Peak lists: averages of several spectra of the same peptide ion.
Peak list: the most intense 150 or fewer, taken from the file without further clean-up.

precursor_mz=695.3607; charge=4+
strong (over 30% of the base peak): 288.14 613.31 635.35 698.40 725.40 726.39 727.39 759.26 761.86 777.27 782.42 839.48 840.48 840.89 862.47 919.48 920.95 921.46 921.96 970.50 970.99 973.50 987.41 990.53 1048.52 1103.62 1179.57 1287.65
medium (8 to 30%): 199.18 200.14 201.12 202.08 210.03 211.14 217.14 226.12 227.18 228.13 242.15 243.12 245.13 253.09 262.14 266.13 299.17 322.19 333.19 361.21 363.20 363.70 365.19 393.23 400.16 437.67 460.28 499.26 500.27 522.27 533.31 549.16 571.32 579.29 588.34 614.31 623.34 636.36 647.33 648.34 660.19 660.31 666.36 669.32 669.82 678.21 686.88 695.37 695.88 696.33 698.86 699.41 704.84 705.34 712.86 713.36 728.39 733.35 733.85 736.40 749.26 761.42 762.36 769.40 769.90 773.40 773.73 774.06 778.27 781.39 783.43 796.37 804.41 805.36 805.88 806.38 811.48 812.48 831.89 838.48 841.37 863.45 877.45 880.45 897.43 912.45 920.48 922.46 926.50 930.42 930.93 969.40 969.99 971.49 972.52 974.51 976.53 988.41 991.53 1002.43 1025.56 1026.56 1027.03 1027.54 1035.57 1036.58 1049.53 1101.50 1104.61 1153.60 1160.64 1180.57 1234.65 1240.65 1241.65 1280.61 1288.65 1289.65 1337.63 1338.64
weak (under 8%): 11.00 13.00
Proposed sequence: NRLDNIIWFDHLSTDVIHQ[Deamidated]VVDK (98%)
Elemental formula: C125H192N34O38
Explained intensity: 35%
Organism: Escherichia coli
Order not fixed by the main ion series: N1-D4, F9-D10, S13-T14, H18-Q19, D22-K23
Matched peaks:
262.14: y_2
361.21: y_3
460.28: y_4
877.45: y_15++
499.26: b_4
613.31: b_5
726.39: b_6
839.48: b_7
1025.56: b_8
1287.65: b_10
712.86: b_11++
769.40: b_12++
863.45: b_14++
920.95: b_15++
970.50: b_16++
647.33: b_16+++
1027.03: b_17++
571.32: y_5-H2O
804.41: b_13-NH3++
912.45: b_15-NH3++
698.40: a_6
811.48: a_7
695.37: prec++++
400.16: int FDH
500.27: b_4 iso1
614.31: b_5 iso1
699.41: a_6 iso1
713.36: b_11++ iso1
727.39: b_6 iso1
728.39: b_6 iso2
769.90: b_12++ iso1
812.48: a_7 iso1
840.48: b_7 iso1
921.46: b_15++ iso1
921.96: b_15++ iso2
922.46: b_15++ iso3
970.99: b_16++ iso1
971.49: b_16++ iso2
1026.56: b_8 iso1
1027.54: b_17++ iso1
1288.65: b_10 iso1
1289.65: b_10 iso2

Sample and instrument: Sample source (organism): Escherichia coli. Precursors were fragmented using HCD.